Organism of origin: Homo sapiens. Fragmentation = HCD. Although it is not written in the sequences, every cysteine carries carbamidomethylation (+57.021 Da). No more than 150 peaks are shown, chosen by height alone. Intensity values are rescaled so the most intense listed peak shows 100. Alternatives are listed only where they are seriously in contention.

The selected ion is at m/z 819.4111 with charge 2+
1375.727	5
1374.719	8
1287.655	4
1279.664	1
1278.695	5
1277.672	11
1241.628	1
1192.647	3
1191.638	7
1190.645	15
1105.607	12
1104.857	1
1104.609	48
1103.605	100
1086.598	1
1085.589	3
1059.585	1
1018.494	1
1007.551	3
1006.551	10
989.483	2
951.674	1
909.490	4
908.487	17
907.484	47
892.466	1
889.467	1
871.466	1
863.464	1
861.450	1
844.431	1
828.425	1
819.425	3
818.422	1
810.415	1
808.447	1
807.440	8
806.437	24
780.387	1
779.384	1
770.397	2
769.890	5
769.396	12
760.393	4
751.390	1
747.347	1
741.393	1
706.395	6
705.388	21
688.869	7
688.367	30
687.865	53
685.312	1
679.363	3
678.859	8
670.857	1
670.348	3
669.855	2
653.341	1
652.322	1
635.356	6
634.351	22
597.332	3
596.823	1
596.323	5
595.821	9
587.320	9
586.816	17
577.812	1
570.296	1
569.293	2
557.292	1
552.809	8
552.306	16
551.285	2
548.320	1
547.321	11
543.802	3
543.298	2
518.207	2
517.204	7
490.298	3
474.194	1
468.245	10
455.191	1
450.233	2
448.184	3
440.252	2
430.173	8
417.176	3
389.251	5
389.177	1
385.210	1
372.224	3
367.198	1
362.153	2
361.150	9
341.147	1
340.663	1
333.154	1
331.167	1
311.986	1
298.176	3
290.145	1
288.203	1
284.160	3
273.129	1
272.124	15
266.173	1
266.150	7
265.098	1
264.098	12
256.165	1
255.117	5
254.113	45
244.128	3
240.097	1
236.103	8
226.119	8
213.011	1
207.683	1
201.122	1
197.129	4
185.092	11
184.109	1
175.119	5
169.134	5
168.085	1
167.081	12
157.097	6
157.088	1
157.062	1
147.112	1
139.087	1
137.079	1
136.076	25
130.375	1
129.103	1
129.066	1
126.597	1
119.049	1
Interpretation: [Carbamyl]-GYPSSPVTTASGTTLR, high
Modified residues: carbamylation on the N-terminus | Chemical formula: C69H112N20O26 | Matched intensity: 89% | From protein: Chromodomain-helicase-DNA-binding protein 8 (CHD8, Q9HCK8) | Protein positions: 2515-2530 | Measured neutral mass: 1636.808 Da | Stretches of unproven order: none
Explained peaks: 136.076 is Imm-Y | 137.079 is Imm-Y 13C | 157.097 is internal-PS-CO | 167.081 is internal-PS-H2O | 168.085 is internal-PS-H2O 13C | 169.134 is internal-PV-CO | 175.119 is y1+ | 185.092 is internal-PS | 197.129 is internal-PV | 201.122 is internal-VT | 236.103 is a2+ | 254.113 is internal-PSS-H2O | 255.117 is internal-PSS-H2O 13C | 264.098 is b2+ | 266.150 is internal-SPV-H2O | 272.124 is internal-PSS | 273.129 is internal-PSS 13C | 284.160 is internal-SPV | 288.203 is y2+ | 298.176 is internal-PVT | 333.154 is a3+ | 361.150 is b3+ | 362.153 is b3+ 13C | 372.224 is y3-NH3+ | 385.210 is internal-SPVT | 389.251 is y3+ | 430.173 is b4-H2O+ | 448.184 is b4+ | 468.245 is internal-PSSPV | 490.298 is y4+ | 517.204 is b5-H2O+ | 518.207 is b5-H2O+ 13C | 543.298 is y11-H2O++ | 547.321 is y5+ | 548.320 is y5+ 13C | 552.306 is y11++ | 552.809 is y11++ 13C | 557.292 is internal-PVTTAS | 569.293 is internal-PSSPVT | 570.296 is internal-PSSPVT 13C | 586.816 is y12-H2O++ | 587.320 is y12-H2O++ 13C | 595.821 is y12++ | 596.323 is y12++ 13C | 596.823 is y12++ 13C2 | 634.351 is y6+ | 635.356 is y6+ 13C | 678.859 is y14-H2O++ | 679.363 is y14-H2O++ 13C | 687.865 is y14++ | 688.367 is y14++ 13C | 688.869 is y14++ 13C2 | 705.388 is y7+ | 706.395 is y7+ 13C | 760.393 is y15-H2O++ | 769.396 is y15++ | 806.437 is y8+ | 807.440 is y8+ 13C | 808.447 is y8+ 13C2 | 889.467 is y9-H2O+ | 907.484 is y9+ | 908.487 is y9+ 13C | 909.490 is y9+ 13C2 | 1006.551 is y10+ | 1007.551 is y10+ 13C | 1085.589 is y11-H2O+ | 1086.598 is y11-H2O+ 13C | 1103.605 is y11+ | 1104.609 is y11+ 13C | 1105.607 is y11+ 13C2 | 1190.645 is y12+ | 1191.638 is y12+ 13C | 1192.647 is y12+ 13C2 | 1277.672 is y13+ | 1374.719 is y14+ | 1375.727 is y14+ 13C